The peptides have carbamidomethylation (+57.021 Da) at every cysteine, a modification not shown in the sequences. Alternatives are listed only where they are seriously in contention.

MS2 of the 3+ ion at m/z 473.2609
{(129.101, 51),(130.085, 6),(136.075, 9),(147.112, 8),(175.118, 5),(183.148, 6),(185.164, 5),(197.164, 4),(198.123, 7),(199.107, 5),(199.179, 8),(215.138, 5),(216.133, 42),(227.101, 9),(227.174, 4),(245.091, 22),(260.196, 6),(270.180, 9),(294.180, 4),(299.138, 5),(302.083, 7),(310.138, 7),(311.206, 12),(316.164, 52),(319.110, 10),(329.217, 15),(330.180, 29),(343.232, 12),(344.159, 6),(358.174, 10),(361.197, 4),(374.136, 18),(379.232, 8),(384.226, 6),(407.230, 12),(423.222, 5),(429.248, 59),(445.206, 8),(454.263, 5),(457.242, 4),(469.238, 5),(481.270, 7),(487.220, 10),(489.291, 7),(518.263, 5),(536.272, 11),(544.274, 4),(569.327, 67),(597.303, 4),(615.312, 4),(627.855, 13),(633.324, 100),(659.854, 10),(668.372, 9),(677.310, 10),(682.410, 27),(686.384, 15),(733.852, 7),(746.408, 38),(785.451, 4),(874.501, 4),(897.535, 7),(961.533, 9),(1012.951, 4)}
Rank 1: VD(-h2o)FLSKLPEM(ox)LK
Estimated confidence: 85%
Alternatives: anything else, 15%
Calculated mass: 1416.7687 Da; Matched intensity: 68%; Bond coverage: 10 of 11; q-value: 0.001; From protein: Glutathione S-transferase class-mu 26 kDa isozyme (P08515); Location: 120-131; Precursor neutral mass: 1416.761 Da; Residues the ladder does not order: D2-F3
Peaks accounted for:
147.112  y1 +K
260.196  y2 +L
407.230  y3 +M(ox)
536.272  y4 +E
633.324  y5 +P
746.408  y6 +L
874.501  y7 +K
961.533  y8 +S
481.270  y8^2
659.854  y11^2 +D(-h2o)FL
344.159  b3 +VD(-h2o)F
457.242  b4 +L
544.274  b5 +S
785.451  b7 +KL
129.101  y1-H2O
130.085  y1-NH3
343.232  y3-CH4SO
518.263  y4-H2O
569.327  y5-CH4SO
615.312  y5-H2O
682.410  y6-CH4SO
897.535  y8-CH4SO
627.855  y11-CH4SO^2
384.226  b7-H2O^2
316.164  a3
429.248  a4
311.206  internal LSK-H2O
329.217  internal LSK
358.174  internal D(-h2o)FL
374.136  internal PEM(ox)
445.206  internal D(-h2o)FLS
487.220  internal LPEM(ox)

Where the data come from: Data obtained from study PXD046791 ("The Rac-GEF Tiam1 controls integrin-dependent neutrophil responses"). Biological source: Mus musculus. Sample details: material: neutrophils; treatment: fMLP; bait GST-Rac1-G15A; extract: GST-Rac1-G15A pull-down, high-pH reversed-phase fractions. The proteins were cleaved with trypsin. The fragmentation method was HCD, and the measurements were made on Orbitrap Fusion Lumos.